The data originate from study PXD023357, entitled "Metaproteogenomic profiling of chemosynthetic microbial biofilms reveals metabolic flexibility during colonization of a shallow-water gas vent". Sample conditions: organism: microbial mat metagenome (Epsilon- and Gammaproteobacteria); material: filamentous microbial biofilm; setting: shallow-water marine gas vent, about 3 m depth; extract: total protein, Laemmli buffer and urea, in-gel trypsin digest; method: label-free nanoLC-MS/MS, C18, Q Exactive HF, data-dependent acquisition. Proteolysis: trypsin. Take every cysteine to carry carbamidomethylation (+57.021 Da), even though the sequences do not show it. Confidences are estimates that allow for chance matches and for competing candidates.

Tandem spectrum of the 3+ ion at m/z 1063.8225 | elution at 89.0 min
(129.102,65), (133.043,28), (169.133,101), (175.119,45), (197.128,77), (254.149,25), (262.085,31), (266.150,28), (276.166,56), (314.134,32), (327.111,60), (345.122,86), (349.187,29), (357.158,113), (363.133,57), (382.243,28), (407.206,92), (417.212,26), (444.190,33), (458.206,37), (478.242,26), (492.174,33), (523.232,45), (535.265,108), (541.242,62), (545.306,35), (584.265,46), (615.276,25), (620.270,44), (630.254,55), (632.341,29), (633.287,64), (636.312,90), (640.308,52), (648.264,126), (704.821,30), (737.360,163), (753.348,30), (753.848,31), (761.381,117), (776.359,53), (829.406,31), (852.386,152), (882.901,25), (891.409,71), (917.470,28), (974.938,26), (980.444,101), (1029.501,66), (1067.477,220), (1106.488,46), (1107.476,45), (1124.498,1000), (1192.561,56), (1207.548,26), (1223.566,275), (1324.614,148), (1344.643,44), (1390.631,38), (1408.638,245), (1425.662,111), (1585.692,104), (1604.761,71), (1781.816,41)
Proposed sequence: ASGM[+15.9949]EGVKPGVYSEPVCTTVGSQDTTGAMTR (confidence 0.99)
PTMs: oxidation on M4
Formula: C130H213N37O50S3
Error: +1.0 ppm
Share of listed intensity explained: 89%
Fragment assignments:
| m/z | ion |
|---|---|
| 175.119 | y1+ +R |
| 276.166 | y2+ +T |
| 407.206 | y3+ +M |
| 478.242 | y4+ +A |
| 535.265 | y5+ +G |
| 636.312 | y6+ +T |
| 737.360 | y7+ +T |
| 852.386 | y8+ +D |
| 980.444 | y9+ +Q |
| 1067.477 | y10+ +S |
| 1124.498 | y11+ +G |
| 1223.566 | y12+ +V |
| 1324.614 | y13+ +T |
| 1425.662 | y14+ +T |
| 1585.692 | y15+ +C |
| 1781.816 | y17+ +PV |
| 891.409 | y17++ |
| 1207.548 | y23++ |
| 363.133 | b4+ |
| 492.174 | b5+ +E |
| 648.264 | b7+ +GV |
| 776.359 | b8+ +K |
| 1029.501 | b11+ +PGV |
| 1192.561 | b12+ +Y |
| 640.308 | b13++ +S |
| 1408.638 | b14+ +E |
| 704.821 | b14++ |
| 753.348 | b15++ +P |
| 1604.761 | b16+ +V |
| 882.901 | b17++ +C |
| 1106.488 | y11-H2O+ |
| 1107.476 | y11-NH3+ |
| 345.122 | b4-H2O+ |
| 584.265 | b7-CH4SO+ |
| 630.254 | b7-H2O+ |
| 1344.643 | b14-CH4SO+ |
| 1390.631 | b14-H2O+ |
| 974.938 | b19-H2O++ |
| 620.270 | a7+ |
| 169.133 | internal PV-CO |
| 197.128 | internal PV |
| 254.149 | internal PGV |
| 262.085 | internal CT |
| 314.134 | internal SEP |
| 357.158 | internal PVC |
| 382.243 | internal GVKP |
| 417.212 | internal PGVY |
| 458.206 | internal PVCT |
| 633.287 | internal PGVYSE |
| 133.043 | Imm-C(cam) |
| 753.848 | b15++ iso1 |